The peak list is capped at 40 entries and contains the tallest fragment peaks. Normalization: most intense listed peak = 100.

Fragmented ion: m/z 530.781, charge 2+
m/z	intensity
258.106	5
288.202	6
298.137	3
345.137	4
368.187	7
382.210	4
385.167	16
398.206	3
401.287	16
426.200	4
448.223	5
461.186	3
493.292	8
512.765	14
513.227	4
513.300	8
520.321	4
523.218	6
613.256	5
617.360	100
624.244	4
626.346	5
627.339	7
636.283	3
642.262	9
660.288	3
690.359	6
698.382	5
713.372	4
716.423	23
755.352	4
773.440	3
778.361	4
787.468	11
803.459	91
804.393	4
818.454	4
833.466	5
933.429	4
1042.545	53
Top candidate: QESVSELLR 99%
Mods: none
Share of listed intensity explained: 58%
Bonds covered: 5 of 8
Source protein: Ectonucleotide pyrophosphatase/phosphodiesterase family member 1 (Enpp1, P06802)
Residues: 886-894
Order not fixed by the main ion series: Q1-E2, S5-E6, L8-R9
Labelled peaks: b(2) = 258.106 | y(2) = 288.202 | b(3) = 345.137 | y(3) = 401.287 | b(4)-H2O = 426.200 | b(5)-H2O = 513.227 | y(4)-NH3 = 513.300 | y(5) = 617.360 | b(6)-H2O = 642.262 | b(6) = 660.288 | y(6) = 716.423 | b(7)-H2O = 755.352 | y(7) = 803.459

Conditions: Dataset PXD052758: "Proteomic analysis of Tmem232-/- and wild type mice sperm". Species: Mus musculus. Recorded for this sample: material: sperm from caudal epididymis; time: 8 weeks old; multiplexed genotypes: Tmem232 knockout and wild type. The proteins had been digested by trypsin. Measured on timsTOF Pro. Fragment peaks have been charge-reduced to 1+ wherever their charge could be determined.